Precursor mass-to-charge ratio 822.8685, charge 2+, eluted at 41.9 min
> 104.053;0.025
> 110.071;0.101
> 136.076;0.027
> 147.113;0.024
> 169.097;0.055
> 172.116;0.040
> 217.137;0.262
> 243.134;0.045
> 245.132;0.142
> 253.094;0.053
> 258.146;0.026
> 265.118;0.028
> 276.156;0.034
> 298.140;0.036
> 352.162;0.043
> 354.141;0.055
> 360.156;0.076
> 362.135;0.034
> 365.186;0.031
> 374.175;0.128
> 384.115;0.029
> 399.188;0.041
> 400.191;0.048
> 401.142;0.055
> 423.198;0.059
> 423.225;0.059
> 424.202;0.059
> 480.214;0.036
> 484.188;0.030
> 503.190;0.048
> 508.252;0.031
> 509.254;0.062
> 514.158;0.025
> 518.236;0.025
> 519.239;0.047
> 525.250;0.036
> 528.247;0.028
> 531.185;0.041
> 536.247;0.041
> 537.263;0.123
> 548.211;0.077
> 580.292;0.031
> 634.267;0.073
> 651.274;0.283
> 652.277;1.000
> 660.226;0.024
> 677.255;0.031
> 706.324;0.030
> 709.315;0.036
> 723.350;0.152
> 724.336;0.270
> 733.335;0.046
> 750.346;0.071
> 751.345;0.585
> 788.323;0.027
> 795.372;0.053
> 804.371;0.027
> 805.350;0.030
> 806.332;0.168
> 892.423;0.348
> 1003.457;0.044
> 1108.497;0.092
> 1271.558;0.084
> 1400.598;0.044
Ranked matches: {"MLEYSEPAPFDMSK": "confident, 99%"}
Mods: none
Molecular formula: C73H109N15O24S2
Calculated monoisotopic mass: 1643.7211 Da
Bond coverage: 9 of 13
Measured neutral mass: 1643.722 Da
Peak labels: 104.053 immonium M | 136.076 immonium Y | 147.113 y(1) | 217.137 a(2) | 245.132 b(2) | 298.140 internal-EPA | 360.156 internal-PFD | 365.186 y(3) | 374.175 b(3) | 480.214 y(4) | 528.247 internal-PAPFD | 706.324 y(6)-H2O | 724.336 y(6) | 795.372 y(7) | 892.423 y(8) | 1003.457 y(9)-H2O | 1108.497 y(10) | 1271.558 y(11) | 1400.598 y(12)

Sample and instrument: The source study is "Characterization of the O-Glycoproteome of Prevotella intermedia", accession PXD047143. The sample was obtained from Prevotella intermedia ATCC 25611 = DSM 20706. Recorded for this sample: strain: ATCC 25611. The protease here was trypsin. Mass spectrometer used: Orbitrap Fusion Lumos.